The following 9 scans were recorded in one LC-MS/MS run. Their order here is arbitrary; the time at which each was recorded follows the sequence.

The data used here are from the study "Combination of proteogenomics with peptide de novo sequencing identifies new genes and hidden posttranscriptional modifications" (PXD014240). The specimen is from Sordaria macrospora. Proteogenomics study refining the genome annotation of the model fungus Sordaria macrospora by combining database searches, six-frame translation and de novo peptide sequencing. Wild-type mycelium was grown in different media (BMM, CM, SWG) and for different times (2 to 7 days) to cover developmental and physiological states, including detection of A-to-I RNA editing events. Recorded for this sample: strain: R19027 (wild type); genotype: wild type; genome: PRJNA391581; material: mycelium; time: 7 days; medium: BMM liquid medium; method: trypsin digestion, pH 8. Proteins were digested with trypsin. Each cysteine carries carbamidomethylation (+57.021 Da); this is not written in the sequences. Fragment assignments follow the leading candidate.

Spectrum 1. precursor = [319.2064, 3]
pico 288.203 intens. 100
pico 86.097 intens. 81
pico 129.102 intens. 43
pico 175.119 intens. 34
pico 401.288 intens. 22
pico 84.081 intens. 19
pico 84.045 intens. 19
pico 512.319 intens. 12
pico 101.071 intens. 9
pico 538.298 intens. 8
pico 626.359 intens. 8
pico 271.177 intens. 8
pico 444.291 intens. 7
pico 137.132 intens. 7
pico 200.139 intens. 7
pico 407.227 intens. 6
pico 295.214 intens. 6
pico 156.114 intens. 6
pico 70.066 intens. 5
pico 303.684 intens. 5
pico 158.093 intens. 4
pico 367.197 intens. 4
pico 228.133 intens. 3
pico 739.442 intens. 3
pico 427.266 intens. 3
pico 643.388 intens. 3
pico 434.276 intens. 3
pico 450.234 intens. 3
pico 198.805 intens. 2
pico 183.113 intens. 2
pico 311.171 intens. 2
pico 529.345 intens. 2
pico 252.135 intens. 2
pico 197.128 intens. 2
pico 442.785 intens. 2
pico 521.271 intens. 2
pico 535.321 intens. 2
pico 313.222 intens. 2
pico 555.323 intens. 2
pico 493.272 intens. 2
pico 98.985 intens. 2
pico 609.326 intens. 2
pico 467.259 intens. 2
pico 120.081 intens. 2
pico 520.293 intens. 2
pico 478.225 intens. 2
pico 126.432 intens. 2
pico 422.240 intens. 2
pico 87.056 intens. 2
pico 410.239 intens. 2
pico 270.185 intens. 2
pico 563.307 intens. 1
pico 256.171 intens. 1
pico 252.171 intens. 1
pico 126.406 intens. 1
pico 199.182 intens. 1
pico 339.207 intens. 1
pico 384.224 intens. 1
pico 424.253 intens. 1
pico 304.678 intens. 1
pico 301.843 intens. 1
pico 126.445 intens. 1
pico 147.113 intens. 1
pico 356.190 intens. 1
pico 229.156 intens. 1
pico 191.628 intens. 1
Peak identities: [(84.05, "immonium Q-NH3"), (84.08, "immonium K-NH3"), (86.10, "immonium L/I"), (87.06, "immonium N"), (101.07, "immonium Q"), (158.09, "y1-NH3"), (175.12, "y1"), (183.11, "b2-NH3"), (200.14, "b2"), (228.13, "internal LN"), (271.18, "y2-NH3"), (288.20, "y2"), (295.21, "b3-H2O"), (313.22, "b3"), (356.19, "internal LNQ"), (401.29, "y3"), (410.24, "b4-NH3"), (427.27, "b4"), (434.28, "y7-NH3 2+"), (442.79, "y7 2+"), (512.32, "y4-NH3"), (529.35, "y4"), (538.30, "b5-NH3"), (555.32, "b5"), (626.36, "y5-NH3"), (643.39, "y5"), (739.44, "y6-NH3")]
Hits:
1. AKLNQILR 0.90
2. AKLNQLLR 0.10
I/L variants: identical fragment masses.
Recorded at 16.0 min

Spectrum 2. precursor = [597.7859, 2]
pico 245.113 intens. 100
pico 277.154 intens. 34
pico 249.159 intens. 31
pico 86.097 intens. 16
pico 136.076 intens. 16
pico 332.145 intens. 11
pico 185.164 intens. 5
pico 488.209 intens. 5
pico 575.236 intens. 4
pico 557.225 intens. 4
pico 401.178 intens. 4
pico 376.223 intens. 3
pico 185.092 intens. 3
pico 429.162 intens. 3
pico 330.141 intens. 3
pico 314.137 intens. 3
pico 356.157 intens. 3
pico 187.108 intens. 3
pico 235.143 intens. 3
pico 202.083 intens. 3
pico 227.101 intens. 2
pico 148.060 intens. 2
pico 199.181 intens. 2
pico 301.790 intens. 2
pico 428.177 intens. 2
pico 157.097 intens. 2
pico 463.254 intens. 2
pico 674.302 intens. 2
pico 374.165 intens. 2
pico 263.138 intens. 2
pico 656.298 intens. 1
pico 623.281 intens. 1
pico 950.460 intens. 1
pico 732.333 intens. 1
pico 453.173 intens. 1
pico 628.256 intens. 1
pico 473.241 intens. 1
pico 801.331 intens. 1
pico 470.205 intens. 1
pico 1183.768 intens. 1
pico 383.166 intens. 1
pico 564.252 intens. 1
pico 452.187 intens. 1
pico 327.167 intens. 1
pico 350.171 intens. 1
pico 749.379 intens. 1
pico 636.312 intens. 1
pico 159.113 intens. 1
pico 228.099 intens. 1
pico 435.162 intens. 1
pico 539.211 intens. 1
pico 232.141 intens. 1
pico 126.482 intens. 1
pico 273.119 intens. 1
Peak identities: [(86.10, "immonium L/I"), (136.08, "immonium Y"), (148.06, "y1"), (157.10, "internal SP-CO"), (159.11, "internal VS-CO"), (185.09, "internal SP"), (187.11, "internal VS"), (202.08, "internal NS"), (227.10, "y2-H2O"), (235.14, "internal YV-CO"), (245.11, "y2"), (249.16, "a2"), (263.14, "internal YV"), (273.12, "internal ANS"), (277.15, "b2"), (314.14, "y3-H2O"), (330.14, "internal GANS"), (332.15, "y3"), (350.17, "internal YVS"), (376.22, "b3"), (428.18, "y4-H2O"), (429.16, "y4-NH3"), (463.25, "b4"), (557.23, "y6-NH3"), (628.26, "y7-NH3"), (749.38, "b8"), (801.33, "y9-H2O"), (950.46, "b10")]
Hits:
1. LYVSSAGANSPE 0.99
Recorded at 32.9 min

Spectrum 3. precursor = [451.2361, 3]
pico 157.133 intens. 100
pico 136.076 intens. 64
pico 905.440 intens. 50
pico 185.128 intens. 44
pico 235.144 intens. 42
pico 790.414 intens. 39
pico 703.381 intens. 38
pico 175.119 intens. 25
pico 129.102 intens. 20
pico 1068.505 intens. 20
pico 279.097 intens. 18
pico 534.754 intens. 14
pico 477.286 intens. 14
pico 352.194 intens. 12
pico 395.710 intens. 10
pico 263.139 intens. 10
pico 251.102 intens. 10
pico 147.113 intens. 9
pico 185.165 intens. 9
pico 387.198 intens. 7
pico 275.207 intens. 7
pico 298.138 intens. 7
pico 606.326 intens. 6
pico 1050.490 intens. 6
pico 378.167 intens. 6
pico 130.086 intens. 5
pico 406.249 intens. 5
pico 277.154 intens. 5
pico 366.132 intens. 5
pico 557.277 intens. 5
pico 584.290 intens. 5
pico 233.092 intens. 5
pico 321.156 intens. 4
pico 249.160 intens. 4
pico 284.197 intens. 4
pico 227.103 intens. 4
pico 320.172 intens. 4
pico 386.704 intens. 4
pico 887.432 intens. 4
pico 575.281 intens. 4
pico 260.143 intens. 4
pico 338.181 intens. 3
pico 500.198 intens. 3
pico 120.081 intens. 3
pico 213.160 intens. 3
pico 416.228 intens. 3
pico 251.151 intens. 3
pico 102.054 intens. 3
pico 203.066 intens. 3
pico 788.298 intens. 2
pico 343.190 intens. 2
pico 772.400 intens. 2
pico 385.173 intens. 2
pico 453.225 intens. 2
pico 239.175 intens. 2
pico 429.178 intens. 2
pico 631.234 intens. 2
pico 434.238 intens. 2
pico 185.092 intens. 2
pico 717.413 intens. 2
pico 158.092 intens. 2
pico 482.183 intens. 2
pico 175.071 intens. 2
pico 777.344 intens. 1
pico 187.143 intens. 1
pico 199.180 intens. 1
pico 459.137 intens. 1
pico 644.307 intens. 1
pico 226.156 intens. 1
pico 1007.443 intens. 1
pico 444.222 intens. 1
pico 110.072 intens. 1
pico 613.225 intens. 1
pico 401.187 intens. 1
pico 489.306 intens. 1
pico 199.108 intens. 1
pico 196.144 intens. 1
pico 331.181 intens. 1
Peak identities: [(102.05, "immonium E"), (129.10, "y1-H2O"), (130.09, "y1-NH3"), (136.08, "immonium Y"), (147.11, "y1"), (157.13, "a2"), (175.07, "internal DS-CO"), (185.09, "internal SP"), (185.13, "b2"), (185.17, "internal LV-CO"), (199.11, "internal PE-CO"), (203.07, "internal DS"), (213.16, "internal LV"), (227.10, "internal PE"), (235.14, "internal VY-CO"), (251.10, "internal YD-CO"), (260.14, "internal MK"), (263.14, "internal VY"), (275.21, "y2"), (279.10, "internal YD"), (284.20, "b3"), (298.14, "internal PEA"), (331.18, "internal AMK"), (343.19, "y6-H2O 2+"), (352.19, "y6 2+"), (366.13, "internal YDS"), (378.17, "internal VYD"), (385.17, "internal SPEA"), (386.70, "y7-H2O 2+"), (387.20, "y7-NH3 2+"), (395.71, "y7 2+"), (406.25, "y3"), (429.18, "internal PEAM"), (444.22, "y8-H2O 2+"), (453.23, "y8 2+"), (477.29, "y4"), (534.75, "y9 2+"), (557.28, "internal PEAMK"), (575.28, "y10-H2O 2+"), (584.29, "y10 2+"), (606.33, "y5"), (703.38, "y6"), (772.40, "y7-H2O"), (790.41, "y7"), (887.43, "y8-H2O"), (905.44, "y8"), (1050.49, "y9-H2O"), (1068.51, "y9")]
Hits:
1. ALVYDSPEAMKK 0.99
Recorded at 23.5 min

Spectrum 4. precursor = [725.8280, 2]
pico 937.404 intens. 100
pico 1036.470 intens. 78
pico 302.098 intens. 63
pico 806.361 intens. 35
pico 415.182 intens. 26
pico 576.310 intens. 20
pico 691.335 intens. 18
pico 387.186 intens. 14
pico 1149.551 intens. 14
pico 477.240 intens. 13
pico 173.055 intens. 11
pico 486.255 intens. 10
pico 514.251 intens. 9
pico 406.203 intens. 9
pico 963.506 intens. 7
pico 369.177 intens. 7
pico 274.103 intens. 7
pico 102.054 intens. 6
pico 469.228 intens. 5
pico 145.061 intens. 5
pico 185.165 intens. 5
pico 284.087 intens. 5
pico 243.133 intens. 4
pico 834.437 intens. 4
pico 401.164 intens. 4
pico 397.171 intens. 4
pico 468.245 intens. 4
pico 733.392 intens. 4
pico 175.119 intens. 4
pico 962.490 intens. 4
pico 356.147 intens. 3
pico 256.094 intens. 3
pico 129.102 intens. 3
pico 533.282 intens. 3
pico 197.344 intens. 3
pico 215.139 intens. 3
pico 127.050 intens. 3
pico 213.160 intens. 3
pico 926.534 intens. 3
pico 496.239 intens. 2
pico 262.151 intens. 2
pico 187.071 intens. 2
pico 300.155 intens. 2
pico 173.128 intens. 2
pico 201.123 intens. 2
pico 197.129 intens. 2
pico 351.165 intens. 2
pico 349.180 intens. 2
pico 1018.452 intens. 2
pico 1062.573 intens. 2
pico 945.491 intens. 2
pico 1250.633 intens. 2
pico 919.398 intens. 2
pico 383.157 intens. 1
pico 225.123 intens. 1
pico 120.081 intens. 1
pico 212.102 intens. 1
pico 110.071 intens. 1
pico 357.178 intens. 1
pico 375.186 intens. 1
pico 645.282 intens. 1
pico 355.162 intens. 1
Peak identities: [(102.05, "immonium E"), (145.06, "a2"), (173.06, "b2"), (175.12, "y1"), (185.17, "internal IV-CO"), (187.07, "internal GE"), (213.16, "internal IV"), (215.14, "internal EI-CO"), (225.12, "internal EI-H2O"), (243.13, "internal EI"), (262.15, "y2"), (274.10, "a3"), (284.09, "b3-H2O"), (300.16, "internal GEI"), (302.10, "b3"), (349.18, "y3"), (387.19, "a4"), (397.17, "b4-H2O"), (401.16, "internal DDVA"), (406.20, "y4"), (415.18, "b4"), (477.24, "y5"), (486.26, "a5"), (496.24, "b5-H2O"), (514.25, "b5"), (576.31, "y6"), (691.34, "y7"), (806.36, "y8"), (919.40, "y9-H2O"), (937.40, "y9"), (1018.45, "y10-H2O"), (1036.47, "y10"), (1149.55, "y11")]
Hits:
1. N[Deamidated]GEIVMDDVAGSSR 0.98
Recorded at 49.7 min

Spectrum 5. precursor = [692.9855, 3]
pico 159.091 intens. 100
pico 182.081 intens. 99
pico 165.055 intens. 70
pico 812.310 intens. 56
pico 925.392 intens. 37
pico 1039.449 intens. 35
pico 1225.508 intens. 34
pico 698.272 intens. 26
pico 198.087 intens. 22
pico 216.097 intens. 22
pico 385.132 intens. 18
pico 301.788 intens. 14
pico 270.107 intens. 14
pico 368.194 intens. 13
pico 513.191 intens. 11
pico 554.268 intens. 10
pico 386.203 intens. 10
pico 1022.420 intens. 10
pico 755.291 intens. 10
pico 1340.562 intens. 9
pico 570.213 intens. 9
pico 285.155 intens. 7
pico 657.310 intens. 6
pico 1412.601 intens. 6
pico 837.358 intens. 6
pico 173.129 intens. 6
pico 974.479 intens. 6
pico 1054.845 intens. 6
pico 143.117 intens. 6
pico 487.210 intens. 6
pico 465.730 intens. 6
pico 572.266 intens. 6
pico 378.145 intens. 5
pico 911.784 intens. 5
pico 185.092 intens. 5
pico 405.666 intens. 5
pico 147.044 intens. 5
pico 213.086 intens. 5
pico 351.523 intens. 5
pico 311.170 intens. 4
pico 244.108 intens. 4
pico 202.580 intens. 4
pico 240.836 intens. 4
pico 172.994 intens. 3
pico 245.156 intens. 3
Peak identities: [(159.09, "immonium W"), (182.08, "y1"), (185.09, "a2"), (198.09, "internal NT-H2O"), (213.09, "b2"), (216.10, "internal NT"), (244.11, "internal WG"), (270.11, "b3"), (285.16, "internal GIN"), (385.13, "b4"), (386.20, "internal GLNT"), (487.21, "internal NWW"), (513.19, "b5"), (570.21, "b6"), (698.27, "b7"), (755.29, "b8"), (812.31, "b9"), (925.39, "b10"), (1022.42, "b11-NH3"), (1039.45, "b11"), (1225.51, "b12")]
Hits:
1. DPGDQGQGGINWWGLNTVY 0.99
Recorded at 112.2 min

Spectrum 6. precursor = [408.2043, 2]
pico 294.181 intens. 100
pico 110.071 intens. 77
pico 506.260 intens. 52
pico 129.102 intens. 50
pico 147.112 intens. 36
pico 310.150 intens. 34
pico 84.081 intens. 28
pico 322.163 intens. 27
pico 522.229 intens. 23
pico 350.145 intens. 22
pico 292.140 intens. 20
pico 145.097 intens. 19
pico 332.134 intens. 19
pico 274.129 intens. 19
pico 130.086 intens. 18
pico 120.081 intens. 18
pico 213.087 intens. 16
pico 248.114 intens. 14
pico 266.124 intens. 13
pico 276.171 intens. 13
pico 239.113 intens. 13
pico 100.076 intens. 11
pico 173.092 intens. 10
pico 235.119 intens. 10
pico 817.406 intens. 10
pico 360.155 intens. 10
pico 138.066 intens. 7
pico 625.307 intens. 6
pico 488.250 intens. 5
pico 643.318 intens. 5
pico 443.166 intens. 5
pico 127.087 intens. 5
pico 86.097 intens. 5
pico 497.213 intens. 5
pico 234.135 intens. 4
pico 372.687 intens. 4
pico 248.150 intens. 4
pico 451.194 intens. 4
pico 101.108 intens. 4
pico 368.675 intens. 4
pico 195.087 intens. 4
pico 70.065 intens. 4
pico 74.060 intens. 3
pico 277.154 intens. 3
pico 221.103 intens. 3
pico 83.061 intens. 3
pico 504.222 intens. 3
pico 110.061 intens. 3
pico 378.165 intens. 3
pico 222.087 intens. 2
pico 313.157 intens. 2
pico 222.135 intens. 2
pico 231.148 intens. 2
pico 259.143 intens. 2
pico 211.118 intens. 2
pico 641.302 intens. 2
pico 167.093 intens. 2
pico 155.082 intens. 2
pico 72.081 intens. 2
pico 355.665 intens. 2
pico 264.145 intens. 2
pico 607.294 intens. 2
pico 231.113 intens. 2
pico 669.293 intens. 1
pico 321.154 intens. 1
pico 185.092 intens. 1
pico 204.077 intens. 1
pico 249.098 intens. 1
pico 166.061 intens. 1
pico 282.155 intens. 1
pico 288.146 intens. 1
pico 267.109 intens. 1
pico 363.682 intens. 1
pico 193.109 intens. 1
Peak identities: [(70.07, "immonium P"), (74.06, "immonium T"), (84.08, "immonium K-NH3"), (101.11, "immonium K"), (110.07, "immonium H"), (120.08, "immonium F"), (129.10, "y1-H2O"), (130.09, "y1-NH3"), (145.10, "a2"), (147.11, "y1"), (155.08, "b2-H2O"), (173.09, "b2"), (185.09, "internal PD-CO"), (211.12, "internal TH-CO"), (213.09, "internal PD"), (221.10, "internal TH-H2O"), (235.12, "internal HP"), (239.11, "internal TH"), (276.17, "y2-H2O"), (277.15, "y2-NH3"), (282.16, "a3"), (292.14, "b3-H2O"), (294.18, "y2"), (310.15, "b3"), (313.16, "y5-H2O 2+"), (322.16, "y5 2+"), (350.15, "internal HPD"), (360.16, "internal PDF"), (363.68, "y6-H2O 2+"), (372.69, "y6 2+"), (451.19, "internal THPD"), (488.25, "y4-H2O"), (497.21, "internal HPDF"), (504.22, "b5-H2O"), (506.26, "y4"), (522.23, "b5"), (625.31, "y5-H2O"), (641.30, "a6"), (643.32, "y5"), (669.29, "b6")]
Hits:
1. ATHPDFK 0.98
Recorded at 31.0 min

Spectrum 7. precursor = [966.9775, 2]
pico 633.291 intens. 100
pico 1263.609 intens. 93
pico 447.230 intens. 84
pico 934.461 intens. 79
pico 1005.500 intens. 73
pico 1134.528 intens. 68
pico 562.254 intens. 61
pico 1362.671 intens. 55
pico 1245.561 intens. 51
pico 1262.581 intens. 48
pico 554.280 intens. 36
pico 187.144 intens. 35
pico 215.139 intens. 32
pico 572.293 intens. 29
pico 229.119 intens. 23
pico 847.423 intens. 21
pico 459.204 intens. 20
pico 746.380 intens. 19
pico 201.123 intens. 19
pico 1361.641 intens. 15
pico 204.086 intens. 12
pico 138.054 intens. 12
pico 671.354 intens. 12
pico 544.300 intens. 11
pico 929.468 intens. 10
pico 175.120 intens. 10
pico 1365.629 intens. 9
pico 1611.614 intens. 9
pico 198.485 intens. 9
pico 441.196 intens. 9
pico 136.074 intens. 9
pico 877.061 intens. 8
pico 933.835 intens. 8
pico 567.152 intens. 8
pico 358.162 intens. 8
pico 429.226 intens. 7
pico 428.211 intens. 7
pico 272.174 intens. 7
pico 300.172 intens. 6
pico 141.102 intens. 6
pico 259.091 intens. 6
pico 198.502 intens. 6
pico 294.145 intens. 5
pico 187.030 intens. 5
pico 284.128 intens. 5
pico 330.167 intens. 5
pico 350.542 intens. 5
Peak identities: [(175.12, "y1"), (187.14, "a2"), (201.12, "internal DL-CO"), (215.14, "b2"), (229.12, "internal DL"), (358.16, "internal LED"), (428.21, "internal VQEA"), (429.23, "y4-H2O"), (441.20, "b4-H2O"), (447.23, "y4"), (459.20, "b4"), (554.28, "b5-H2O"), (562.25, "y5"), (572.29, "b5"), (633.29, "y6"), (671.35, "b6"), (746.38, "y7"), (847.42, "y8"), (934.46, "y9"), (1005.50, "y10"), (1134.53, "y11"), (1245.56, "y12-NH3"), (1262.58, "y12"), (1361.64, "y13")]
Hits:
1. TLEDLVQEASTIAN[Deamidated]GQSR 0.99
Recorded at 75.7 min

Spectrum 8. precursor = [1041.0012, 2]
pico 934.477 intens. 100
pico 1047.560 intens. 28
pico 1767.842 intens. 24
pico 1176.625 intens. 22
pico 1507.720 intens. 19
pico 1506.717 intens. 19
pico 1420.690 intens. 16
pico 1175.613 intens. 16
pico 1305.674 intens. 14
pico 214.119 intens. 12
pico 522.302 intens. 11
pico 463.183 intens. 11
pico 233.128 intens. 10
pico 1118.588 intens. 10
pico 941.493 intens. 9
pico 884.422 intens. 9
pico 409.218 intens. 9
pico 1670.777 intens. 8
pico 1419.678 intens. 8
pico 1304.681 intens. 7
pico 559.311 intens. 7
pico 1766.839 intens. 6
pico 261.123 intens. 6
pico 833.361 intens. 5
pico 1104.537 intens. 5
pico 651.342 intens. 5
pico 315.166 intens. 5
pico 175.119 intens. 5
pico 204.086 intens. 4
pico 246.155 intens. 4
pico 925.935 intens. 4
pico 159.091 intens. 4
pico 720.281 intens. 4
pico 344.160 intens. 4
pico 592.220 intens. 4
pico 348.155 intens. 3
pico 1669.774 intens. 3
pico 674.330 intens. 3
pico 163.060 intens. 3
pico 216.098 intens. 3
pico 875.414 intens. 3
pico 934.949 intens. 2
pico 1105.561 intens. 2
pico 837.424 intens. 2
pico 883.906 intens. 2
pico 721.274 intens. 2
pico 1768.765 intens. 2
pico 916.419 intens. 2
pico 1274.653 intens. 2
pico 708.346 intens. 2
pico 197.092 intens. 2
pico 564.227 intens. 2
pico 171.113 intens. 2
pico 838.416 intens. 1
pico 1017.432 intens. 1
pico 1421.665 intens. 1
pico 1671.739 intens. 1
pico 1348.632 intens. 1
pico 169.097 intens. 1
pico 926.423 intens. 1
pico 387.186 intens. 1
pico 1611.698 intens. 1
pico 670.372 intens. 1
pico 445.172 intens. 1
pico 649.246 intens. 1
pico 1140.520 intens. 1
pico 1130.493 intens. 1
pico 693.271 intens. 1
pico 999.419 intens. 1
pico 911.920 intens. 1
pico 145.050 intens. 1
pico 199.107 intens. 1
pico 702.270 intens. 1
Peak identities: [(159.09, "immonium W"), (171.11, "internal TP-CO"), (175.12, "y1"), (197.09, "b2-NH3"), (199.11, "internal TP"), (214.12, "b2"), (216.10, "internal NT"), (233.13, "internal PY-CO"), (246.16, "y2"), (261.12, "internal PY"), (315.17, "b3"), (348.16, "internal PYS"), (409.22, "y3"), (463.18, "internal PYSD"), (522.30, "y4"), (592.22, "internal PYSDE"), (649.25, "internal PYSDEG"), (651.34, "y5"), (837.42, "y6"), (875.41, "y15-NH3 2+"), (883.91, "y15 2+"), (925.94, "y16-NH3 2+"), (934.48, "y7"), (1017.43, "b10-NH3"), (1047.56, "y8"), (1118.59, "y9"), (1130.49, "b11-NH3"), (1175.61, "y10"), (1176.63, "y10 isotope"), (1304.68, "y11"), (1419.68, "y12"), (1506.72, "y13"), (1507.72, "y13 isotope"), (1669.77, "y14"), (1766.84, "y15")]
Hits:
1. VNTPYSDEGALPWELYAR 0.99
Recorded at 77.1 min

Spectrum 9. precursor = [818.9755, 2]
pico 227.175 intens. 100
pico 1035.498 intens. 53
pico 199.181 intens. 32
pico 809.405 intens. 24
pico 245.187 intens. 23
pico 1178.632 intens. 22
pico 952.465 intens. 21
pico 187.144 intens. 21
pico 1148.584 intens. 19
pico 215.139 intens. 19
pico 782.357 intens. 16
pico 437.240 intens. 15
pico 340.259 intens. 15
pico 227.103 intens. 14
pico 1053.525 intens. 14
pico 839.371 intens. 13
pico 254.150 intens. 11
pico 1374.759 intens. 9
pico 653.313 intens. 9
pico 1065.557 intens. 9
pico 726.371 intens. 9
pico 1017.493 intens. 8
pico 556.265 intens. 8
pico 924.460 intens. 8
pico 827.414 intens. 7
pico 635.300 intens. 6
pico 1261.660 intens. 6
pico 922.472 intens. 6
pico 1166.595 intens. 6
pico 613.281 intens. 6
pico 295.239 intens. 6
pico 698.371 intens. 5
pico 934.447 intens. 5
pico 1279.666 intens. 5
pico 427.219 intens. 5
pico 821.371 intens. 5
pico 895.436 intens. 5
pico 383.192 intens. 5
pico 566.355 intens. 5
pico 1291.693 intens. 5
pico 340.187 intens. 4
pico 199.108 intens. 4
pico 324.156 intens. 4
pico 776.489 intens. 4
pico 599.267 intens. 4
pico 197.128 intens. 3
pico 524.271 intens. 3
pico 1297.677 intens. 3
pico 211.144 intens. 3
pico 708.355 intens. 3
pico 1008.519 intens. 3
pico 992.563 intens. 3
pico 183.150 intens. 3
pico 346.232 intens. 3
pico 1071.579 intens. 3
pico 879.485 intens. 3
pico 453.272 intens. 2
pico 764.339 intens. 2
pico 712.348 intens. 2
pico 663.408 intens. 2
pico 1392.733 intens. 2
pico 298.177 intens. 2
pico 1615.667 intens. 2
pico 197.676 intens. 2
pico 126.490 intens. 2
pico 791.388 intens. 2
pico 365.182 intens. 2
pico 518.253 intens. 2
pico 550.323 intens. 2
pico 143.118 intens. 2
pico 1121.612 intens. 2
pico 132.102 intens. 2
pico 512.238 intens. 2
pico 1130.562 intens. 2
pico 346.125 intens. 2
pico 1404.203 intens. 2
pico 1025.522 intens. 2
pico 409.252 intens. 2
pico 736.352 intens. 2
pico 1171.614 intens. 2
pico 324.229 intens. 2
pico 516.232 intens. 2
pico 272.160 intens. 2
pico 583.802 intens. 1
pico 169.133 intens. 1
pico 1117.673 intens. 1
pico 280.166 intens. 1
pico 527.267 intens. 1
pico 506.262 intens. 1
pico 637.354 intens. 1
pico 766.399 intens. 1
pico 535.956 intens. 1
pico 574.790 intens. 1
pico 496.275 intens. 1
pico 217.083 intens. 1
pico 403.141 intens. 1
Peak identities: [(132.10, "y1"), (199.18, "a2"), (227.18, "b2"), (245.19, "y2"), (254.15, "internal GLT-H2O"), (272.16, "internal GLT"), (280.17, "internal PLS-H2O"), (298.18, "internal PLS"), (324.16, "internal PEP"), (324.23, "internal LIP"), (340.19, "internal IPE"), (340.26, "b3"), (346.13, "internal SEE"), (346.23, "y3"), (427.22, "internal EPLS"), (437.24, "internal IPEP"), (453.27, "internal LIPE"), (524.27, "internal PEPLS"), (556.27, "internal PLSEE"), (566.36, "b5"), (613.28, "internal PLSEEG"), (653.31, "internal PEPLSE"), (663.41, "b6"), (776.49, "b7"), (992.56, "b9"), (1071.58, "y10"), (1121.61, "b10"), (1178.63, "b11"), (1279.67, "y12-H2O"), (1291.69, "b12"), (1297.68, "y12"), (1374.76, "b13-H2O")]
Hits:
1. ILIPEPLSEEGLTLL 0.99
Recorded at 117.9 min